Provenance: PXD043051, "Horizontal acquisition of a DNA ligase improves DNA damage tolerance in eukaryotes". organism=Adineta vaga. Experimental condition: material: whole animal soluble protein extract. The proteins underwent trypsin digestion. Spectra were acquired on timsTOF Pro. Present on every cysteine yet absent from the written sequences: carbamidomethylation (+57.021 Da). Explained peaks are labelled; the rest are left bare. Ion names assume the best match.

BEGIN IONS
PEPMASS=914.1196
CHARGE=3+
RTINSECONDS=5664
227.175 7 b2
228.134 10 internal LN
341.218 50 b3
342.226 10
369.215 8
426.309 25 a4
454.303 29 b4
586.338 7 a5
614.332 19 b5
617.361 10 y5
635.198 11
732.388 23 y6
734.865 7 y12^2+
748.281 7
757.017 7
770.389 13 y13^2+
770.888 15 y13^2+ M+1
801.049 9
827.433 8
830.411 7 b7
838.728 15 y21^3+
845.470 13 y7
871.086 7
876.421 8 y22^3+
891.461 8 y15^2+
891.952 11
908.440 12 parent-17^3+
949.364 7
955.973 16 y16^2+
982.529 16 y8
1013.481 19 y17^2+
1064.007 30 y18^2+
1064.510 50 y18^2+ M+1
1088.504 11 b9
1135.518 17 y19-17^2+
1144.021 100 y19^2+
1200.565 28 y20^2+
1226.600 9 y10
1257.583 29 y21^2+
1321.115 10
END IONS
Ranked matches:
1) ILNICTDEELAEIDEHIDSLIER (99%)
Modifications: only the fixed ones
Elemental formula: C116H190N30O44S
Monoisotopic mass: 2739.3273 Da
Precursor error: +3.5 ppm
Intensity explained: 86%
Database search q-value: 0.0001